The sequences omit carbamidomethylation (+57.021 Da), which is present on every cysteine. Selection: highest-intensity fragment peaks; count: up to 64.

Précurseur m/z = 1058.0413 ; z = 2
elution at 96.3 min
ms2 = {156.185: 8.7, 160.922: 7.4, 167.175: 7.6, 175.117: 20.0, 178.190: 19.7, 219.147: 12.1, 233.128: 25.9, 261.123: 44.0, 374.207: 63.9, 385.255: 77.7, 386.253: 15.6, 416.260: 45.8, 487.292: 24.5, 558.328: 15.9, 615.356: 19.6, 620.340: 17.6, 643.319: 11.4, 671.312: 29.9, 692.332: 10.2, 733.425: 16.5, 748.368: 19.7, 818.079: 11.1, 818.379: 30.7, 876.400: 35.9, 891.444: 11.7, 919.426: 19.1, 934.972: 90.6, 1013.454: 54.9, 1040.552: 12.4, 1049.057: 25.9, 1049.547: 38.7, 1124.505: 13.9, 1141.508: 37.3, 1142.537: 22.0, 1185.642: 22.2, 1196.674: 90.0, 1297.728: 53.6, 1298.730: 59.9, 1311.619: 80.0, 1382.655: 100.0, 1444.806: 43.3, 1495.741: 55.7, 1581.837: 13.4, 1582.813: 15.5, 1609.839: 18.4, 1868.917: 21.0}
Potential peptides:
1. FVPYLIAGIQHGCQDIGAR, 99%
Backbone bonds with an ion: 9 of 18; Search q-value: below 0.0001; From protein: Inosine-5'-monophosphate dehydrogenase 1 (IMPDH1, P20839); Protein positions: 456-474; Taxon: Homo sapiens; Measured neutral mass: 2114.068 Da
Peak identities: [(175.117, "y1"), (219.147, "a2"), (233.128, "int. PY-CO"), (261.123, "int. PY"), (374.207, "int. PYL"), (416.260, "y4"), (487.292, "int. PYLI"), (558.328, "int. PYLIA"), (620.340, "b5"), (733.425, "b6"), (748.368, "y14(2+)"), (876.400, "y8"), (934.972, "y17(2+)"), (1013.454, "y9"), (1141.508, "y10"), (1311.619, "y12"), (1382.655, "y13"), (1495.741, "y14"), (1868.917, "y17")]
Another precursor seems to contribute: EGISFHFTPVLVCKDPIR/2 at m/z 1058.05, with y3 385.255, b6 671.312, b7 818.379, b8 919.426, y10 1196.674, y11 1297.728

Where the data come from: Sample source (organism): Homo sapiens. Sample details: material: retinal pigment epithelium, organelle-enriched fraction; clinical group: early AMD (Minnesota Grading System stage 2). The proteins underwent trypsin digestion. Acquisition was done on Orbitrap Fusion Lumos.